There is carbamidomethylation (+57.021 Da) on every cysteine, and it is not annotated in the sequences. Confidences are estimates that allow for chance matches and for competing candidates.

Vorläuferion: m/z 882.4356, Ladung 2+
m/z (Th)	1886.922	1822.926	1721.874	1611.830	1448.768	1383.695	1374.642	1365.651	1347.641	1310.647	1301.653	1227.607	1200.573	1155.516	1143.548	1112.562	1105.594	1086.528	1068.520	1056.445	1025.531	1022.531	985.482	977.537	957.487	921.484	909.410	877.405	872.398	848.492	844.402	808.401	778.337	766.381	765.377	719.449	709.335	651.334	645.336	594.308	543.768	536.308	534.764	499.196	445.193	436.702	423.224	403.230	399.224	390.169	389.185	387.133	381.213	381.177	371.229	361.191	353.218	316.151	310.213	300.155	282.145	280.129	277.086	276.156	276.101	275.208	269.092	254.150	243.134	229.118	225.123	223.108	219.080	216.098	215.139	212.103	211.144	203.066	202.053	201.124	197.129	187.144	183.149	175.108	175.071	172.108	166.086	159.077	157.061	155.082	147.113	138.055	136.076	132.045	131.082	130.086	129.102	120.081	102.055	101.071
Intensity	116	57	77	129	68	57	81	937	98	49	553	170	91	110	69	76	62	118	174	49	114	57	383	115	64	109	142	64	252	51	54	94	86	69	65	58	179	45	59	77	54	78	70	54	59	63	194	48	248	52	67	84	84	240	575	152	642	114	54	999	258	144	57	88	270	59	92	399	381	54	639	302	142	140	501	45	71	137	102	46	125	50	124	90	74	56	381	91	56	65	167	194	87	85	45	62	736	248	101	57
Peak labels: 166.086 y1 +F; 223.108 y2 +G; 280.129 y3 +G; 381.177 y4 +T; 909.410 y8; 1056.445 y9 +M[+15.9949]; 1155.516 y10 +V; 1365.651 y12 +PI; 243.134 b2 +EL; 300.155 b3 +G; 399.224 b4 +V; 1383.695 b12; 1301.653 y12-CH4SO; 1347.641 y12-H2O; 225.123 b2-H2O; 282.145 b3-H2O; 381.213 b4-H2O; 102.055 a1; 215.139 a2; 371.229 a4; 216.098 int. TGG; 254.150 int. GVP; 310.213 int. VPI; 499.196 int. VM[+15.9949]HD; 594.308 int. PIVM[+15.9949]H; 709.335 int. PIVM[+15.9949]HD; 120.081 F immonium; 136.076 Y immonium
What it could be:
1. ELGVPIVM[+15.9949]HDYLTGGF [almost certain]
Formula: C81H122N18O24S
Theoretical neutral mass: 1762.8600 Da
Share of listed intensity explained: 50%
Backbone bonds with an ion: 10 of 15
Source protein: Ribulose bisphosphate carboxylase large chain (rbcL, Q3C1J4)
Protein positions: 259-274

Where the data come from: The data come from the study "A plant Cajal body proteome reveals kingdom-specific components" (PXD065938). Taxonomy: Nicotiana benthamiana. Conditions of this sample: material: leaf; extract: streptavidin-enriched biotinylated proteins; treatment: biotin labelling; method: Q Exactive HF, top7; pooled peak list. Proteins were subjected to digestion with trypsin. Charge deconvolution was applied to those fragments whose charge was readable.